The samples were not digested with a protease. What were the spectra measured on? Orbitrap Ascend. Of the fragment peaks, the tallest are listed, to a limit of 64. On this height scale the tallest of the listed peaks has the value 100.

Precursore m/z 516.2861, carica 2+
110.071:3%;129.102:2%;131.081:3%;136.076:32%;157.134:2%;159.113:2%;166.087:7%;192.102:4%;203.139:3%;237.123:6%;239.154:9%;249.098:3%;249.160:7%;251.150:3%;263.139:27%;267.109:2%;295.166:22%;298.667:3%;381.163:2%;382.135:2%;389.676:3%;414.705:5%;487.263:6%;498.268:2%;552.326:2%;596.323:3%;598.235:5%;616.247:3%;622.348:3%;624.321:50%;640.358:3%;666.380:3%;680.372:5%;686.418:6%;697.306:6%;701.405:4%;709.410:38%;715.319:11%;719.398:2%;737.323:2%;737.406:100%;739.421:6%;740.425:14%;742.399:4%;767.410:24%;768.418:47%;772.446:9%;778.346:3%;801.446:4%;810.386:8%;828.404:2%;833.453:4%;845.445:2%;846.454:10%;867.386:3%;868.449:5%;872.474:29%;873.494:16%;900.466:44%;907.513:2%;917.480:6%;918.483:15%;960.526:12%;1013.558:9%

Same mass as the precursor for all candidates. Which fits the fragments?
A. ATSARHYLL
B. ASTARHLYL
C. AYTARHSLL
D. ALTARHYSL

B - ASTARHLYL.

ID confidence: firm
Peak assignments: imm(H) (110.071), a2 (131.081), imm(Y) (136.076), int. HL (251.150), y2 (295.166), b5 (487.263), a6 (596.323), b6 (624.321), y5 (701.405), a7 (709.410), b7-H2O (719.398), b7 (737.406), y6 (772.446), a8 (872.474), y7 (873.494), b8 (900.466), y8 (960.526)